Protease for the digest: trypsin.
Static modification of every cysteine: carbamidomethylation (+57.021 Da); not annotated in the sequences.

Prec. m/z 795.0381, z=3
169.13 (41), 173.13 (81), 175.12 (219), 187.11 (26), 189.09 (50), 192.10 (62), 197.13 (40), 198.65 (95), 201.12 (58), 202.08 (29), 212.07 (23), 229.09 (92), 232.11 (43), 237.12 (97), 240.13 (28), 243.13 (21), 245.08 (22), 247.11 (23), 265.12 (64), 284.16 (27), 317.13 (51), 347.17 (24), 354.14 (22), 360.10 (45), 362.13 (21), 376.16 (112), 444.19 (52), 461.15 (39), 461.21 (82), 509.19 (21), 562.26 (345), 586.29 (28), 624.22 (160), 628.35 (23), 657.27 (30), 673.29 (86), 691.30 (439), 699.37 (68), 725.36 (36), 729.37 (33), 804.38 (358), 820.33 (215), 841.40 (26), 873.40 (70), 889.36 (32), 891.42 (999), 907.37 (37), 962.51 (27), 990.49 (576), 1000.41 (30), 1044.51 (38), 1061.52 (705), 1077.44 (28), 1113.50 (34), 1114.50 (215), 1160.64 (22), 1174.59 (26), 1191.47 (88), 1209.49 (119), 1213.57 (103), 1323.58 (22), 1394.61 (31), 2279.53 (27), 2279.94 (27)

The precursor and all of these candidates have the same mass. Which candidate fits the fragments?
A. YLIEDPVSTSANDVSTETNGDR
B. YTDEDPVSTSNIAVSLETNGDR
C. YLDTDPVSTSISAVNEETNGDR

(B)

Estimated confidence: secure, 99%
Fragment annotation:
- int(PV-CO), 169.13
- int(SL-CO), 173.13
- y(1)+, 175.12
- int(VS), 187.11
- int(ST), 189.09
- int(PV), 197.13
- int(SL), 201.12
- int(SN), 202.08
- a(2)+, 237.12
- int(LE), 243.13
- int(DE), 245.08
- b(2)-H2O+, 247.11
- b(2)+, 265.12
- int(PVS), 284.16
- y(3)+, 347.17
- int(DED), 360.10
- b(3)-H2O+, 362.13
- y(4)-NH3+, 444.19
- int(TDED), 461.15
- y(4)+, 461.21
- b(4)+, 509.19
- y(5)+, 562.26
- int(PVSTSN), 586.29
- b(5)+, 624.22
- y(6)-H2O+, 673.29
- y(6)+, 691.30
- y(7)+, 804.38
- b(7)+, 820.33
- y(8)-H2O+, 873.40
- b(8)-H2O+, 889.36
- y(8)+, 891.42
- b(8)+, 907.37
- y(9)+, 990.49
- y(10)+, 1061.52
- b(10)-H2O+, 1077.44
- b(11)-H2O+, 1191.47
- b(11)+, 1209.49